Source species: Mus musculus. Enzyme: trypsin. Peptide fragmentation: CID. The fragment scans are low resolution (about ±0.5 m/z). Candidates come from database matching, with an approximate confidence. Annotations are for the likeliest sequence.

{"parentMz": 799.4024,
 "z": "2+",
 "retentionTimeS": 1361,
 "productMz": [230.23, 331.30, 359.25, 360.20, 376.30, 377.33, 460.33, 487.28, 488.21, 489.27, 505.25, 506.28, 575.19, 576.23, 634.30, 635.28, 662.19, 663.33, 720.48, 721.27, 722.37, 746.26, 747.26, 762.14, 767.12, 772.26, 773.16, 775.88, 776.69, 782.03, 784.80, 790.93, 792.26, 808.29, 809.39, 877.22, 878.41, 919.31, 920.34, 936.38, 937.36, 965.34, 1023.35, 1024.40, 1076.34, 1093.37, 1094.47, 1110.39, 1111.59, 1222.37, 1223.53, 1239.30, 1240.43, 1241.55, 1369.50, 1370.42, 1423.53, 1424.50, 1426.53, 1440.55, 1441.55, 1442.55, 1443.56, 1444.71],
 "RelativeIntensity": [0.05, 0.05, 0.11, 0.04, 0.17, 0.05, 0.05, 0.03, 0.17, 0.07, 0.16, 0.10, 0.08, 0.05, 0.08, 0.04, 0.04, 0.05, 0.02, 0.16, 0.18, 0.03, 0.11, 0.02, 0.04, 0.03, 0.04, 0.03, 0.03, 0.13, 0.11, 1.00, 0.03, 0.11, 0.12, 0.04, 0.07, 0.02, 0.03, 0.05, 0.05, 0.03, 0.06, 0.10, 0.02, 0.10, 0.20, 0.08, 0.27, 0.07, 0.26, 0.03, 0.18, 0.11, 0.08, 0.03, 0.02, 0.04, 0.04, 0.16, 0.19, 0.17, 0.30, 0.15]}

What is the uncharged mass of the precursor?
Evaluating 2 × (m/z − 1.00728) gives 1596.790 Da.

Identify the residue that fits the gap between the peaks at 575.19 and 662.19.
The distance between the peaks is 87.00, which fits the residue mass of serine (S), 87.03.

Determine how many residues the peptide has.
Residue count: 10.

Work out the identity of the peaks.
y1 +K(+229.16) at 376.30, y2 +E at 505.25, y4 +SE at 721.27, y5 +S at 808.29, y7 +SQ at 1023.35, y8 +S at 1110.39, b1 +(+229.16)-E at 359.25, b2 +E at 488.21, b3 +S at 575.19, b4 +S at 662.19, b6 +QS at 877.22, b8 +SE at 1093.37, b9 +E at 1222.37, y2-H2O at 487.28, y6-NH3 at 919.31, b5-H2O at 772.26, b5-NH3 at 773.16, b8-NH3 at 1076.34, a1 at 331.30, y1 iso1 at 377.33, b2 iso1 at 489.27

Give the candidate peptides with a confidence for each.
(+229.16)-EESSQSSEEK(+229.16)
Est. probability: 0.99

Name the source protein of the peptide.
Ankyrin-2 (Ank2, Q8C8R3), residues 1683 to 1692.

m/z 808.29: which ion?
m/z 808.29 corresponds to y5, i.e. the last 5 residues (SSEEK), charge 1+.

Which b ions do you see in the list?
b1, b2, b3, b4, b6, b8 and b9.

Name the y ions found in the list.
y1, y2, y4, y5, y7 and y8.